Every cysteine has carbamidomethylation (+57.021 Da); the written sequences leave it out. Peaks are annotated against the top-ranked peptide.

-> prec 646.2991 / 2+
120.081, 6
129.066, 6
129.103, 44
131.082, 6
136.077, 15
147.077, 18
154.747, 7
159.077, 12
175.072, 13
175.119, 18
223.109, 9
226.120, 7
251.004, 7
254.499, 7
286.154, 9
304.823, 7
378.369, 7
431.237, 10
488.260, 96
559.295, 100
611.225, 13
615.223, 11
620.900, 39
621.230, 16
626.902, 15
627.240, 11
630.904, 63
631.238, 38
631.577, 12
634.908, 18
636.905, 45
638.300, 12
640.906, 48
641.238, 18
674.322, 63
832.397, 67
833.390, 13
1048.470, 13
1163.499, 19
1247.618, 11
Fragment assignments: 129.066 -> int AG | 131.082 -> int SA-CO | 159.077 -> int SA | 175.119 -> y1 | 226.120 -> b2-H2O | 286.154 -> y2-NH3 | 431.237 -> y4 | 488.260 -> y5 | 559.295 -> y6 | 674.322 -> y7 | 832.397 -> y9 | 1048.470 -> y11 | 1163.499 -> y12
First choice: KDSESADAGGAQR, probability 0.99
Molecular formula: C49H82N18O23 | Mass error: +2.8 ppm | Backbone bonds with an ion: 8 of 12 | From protein: Sorting nexin-9 (SNX9, Q9Y5X1) | Protein positions: 179-191 | Precursor neutral mass: 1290.584 Da | Stretches of unproven order: S3-E4, S5-A6, G10-Q12

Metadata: Sample from Homo sapiens. Peptides were fragmented with HCD.